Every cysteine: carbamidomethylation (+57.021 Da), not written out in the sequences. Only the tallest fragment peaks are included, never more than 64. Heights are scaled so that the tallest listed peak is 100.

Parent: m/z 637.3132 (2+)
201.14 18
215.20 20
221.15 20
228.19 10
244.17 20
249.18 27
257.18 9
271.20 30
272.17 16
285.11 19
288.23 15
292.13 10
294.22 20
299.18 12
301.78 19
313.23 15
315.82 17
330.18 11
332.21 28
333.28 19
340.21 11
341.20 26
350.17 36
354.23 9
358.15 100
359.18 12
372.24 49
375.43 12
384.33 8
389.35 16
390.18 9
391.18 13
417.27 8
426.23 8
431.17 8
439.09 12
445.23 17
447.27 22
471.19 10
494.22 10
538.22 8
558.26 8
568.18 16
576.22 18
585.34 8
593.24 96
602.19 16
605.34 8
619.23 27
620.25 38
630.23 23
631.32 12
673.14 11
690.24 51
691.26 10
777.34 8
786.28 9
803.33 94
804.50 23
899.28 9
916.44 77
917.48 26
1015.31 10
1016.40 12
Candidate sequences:
#1 NGWILNENGEK - very high, 99%
Mass error: +1.6 ppm; Intensity explained: 36%; Backbone bonds with an ion: 5 of 10; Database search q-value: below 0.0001; Taxon: Bacillus subtilis; Order not fixed by the main ion series: N1-W3, N8-K11
Fragment annotation:
330.18	a3
340.21	b3-H2O
341.20	b3-NH3
358.15	b3
359.18	b3+i
447.27	y4
471.19	b4
558.26	y5-H2O
576.22	y5
690.24	y6
691.26	y6+i
803.33	y7
804.50	y7+i
916.44	y8
917.48	y8+i

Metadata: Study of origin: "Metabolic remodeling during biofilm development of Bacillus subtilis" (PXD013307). Source species: Bacillus subtilis subsp. subtilis NCIB 3610 = ATCC 6051 = DSM 10. Recorded for this sample: strain: NCIB 3610; material: pellicle biofilm cells; time: 32 h. Protease used: trypsin. Fragmented by HCD. MS2 resolution: low (0.5 m/z tolerance).